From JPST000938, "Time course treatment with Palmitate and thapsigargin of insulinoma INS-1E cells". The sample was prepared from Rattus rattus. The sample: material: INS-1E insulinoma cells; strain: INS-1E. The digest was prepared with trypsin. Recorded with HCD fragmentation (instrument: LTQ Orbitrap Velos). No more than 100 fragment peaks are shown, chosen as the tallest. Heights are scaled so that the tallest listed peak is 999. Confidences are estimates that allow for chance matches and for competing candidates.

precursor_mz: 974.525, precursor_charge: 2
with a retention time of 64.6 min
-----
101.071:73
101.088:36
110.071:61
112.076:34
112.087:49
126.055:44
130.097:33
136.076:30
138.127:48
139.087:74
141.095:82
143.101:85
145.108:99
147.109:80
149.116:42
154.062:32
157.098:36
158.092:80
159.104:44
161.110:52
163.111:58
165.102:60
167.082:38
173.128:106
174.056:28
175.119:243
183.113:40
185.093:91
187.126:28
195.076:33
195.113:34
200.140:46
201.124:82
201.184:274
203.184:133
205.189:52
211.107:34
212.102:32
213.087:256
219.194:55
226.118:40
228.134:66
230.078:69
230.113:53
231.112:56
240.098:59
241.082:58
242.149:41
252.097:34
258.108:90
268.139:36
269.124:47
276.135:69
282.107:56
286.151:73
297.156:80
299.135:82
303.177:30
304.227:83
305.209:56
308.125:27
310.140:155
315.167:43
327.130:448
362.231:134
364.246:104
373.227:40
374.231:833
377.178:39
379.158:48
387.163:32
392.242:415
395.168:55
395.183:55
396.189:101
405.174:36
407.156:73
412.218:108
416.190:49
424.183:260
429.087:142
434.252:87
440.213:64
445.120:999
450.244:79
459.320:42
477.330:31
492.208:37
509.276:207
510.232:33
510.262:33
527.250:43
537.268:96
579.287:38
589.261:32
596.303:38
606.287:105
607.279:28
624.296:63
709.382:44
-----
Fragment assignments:
y1 175.119
y2 303.177
y3 450.244
y4 579.287
b1 392.242
y1-NH3 158.092
y2-NH3 286.151
a1 364.246
a2 477.330
imm Q 101.071
imm R-NH3 112.087
cleaved tag 305.209
Sequence: [+304.2054]-SIPPDNLSIQEFQR [strong]
Mods: an iTRAQ 8-plex tag on the N-terminus; Share of listed intensity explained: 14%; Bond coverage: 5 of 13; Protein match: Protein MON2 homolog (Mon2, D3ZCG3); Neutral mass: 1947.035 Da; Order not shown by the fragments: I2-Q10